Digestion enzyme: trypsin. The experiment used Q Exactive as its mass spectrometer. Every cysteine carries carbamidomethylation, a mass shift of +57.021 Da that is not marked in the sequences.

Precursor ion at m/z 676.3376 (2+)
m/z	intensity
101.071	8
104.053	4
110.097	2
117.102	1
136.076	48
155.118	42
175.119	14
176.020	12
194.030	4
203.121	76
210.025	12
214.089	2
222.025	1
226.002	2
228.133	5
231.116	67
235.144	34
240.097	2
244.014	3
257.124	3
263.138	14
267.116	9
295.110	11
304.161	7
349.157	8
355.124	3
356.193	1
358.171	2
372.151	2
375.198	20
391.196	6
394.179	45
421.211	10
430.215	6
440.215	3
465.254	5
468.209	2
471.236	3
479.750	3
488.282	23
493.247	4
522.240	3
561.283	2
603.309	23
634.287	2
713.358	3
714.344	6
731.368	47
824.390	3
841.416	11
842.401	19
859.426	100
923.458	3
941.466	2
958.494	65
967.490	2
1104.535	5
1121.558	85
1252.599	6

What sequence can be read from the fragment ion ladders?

A precursor at m/z 676.3376 with charge 2+ means a neutral mass of 1350.661 Da.

Take water plus a proton (19.018) as the start and read the y series from the C-terminus:
y1 175.119: +156.101 = R
y2 304.161: +129.042 = E
y3 375.198: +71.037 = A
y4 488.282: +113.084 = L/I
y5 603.309: +115.027 = D
y6 731.368: +128.059 = Q
y7 859.426: +128.058 = Q
y8 958.494: +99.068 = V
y9 1121.558: +163.064 = Y
y10 1252.599: +131.041 = M
From the last y ion up to MH+: 99.07 = V

b series, N-terminal end first, starting from the mass of a proton (1.007):
b2 231.116: +230.109 = possibly E + T, or M + V
b3 394.179: +163.063 = Y
b4 493.247: +99.068 = V

Peptide: VMYVQQDIAER | calculated mass: 1350.660 Da. The masses do not tell L from I, so that choice is not read from the ladders.

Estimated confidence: confident, 99%
What each peak is: 859.426: y7 | 1121.558: y9 | 203.121: a2 | 231.116: b2 | 958.494: y8 | 136.076: immonium Y | 731.368: y6 | 394.179: b3 | 235.144: internal-YV-CO | 488.282: y4 | 603.309: y5 | 375.198: y3 | 842.401: y7-NH3 | 175.119: y1 | 263.138: internal-YV | 295.110: internal-MY | 841.416: y7-H2O | 421.211: y7-H2O++ | 267.116: internal-MY-CO | 101.071: immonium Q | 304.161: y2 | 391.196: internal-YVQ | 714.344: y6-NH3 | 430.215: y7++ | 1252.599: y10 | 465.254: a4 | 228.133: internal-VQ | 1104.535: y9-NH3 | 104.053: immonium M | 493.247: b4 | 713.358: y6-H2O | 257.124: internal-QQ | 522.240: internal-MYVQ | 479.750: y8++ | 471.236: y8-NH3++ | 941.466: y8-NH3 | 358.171: y3-NH3 | 561.283: y9++ | 372.151: internal-QQD | 356.193: internal-VQQ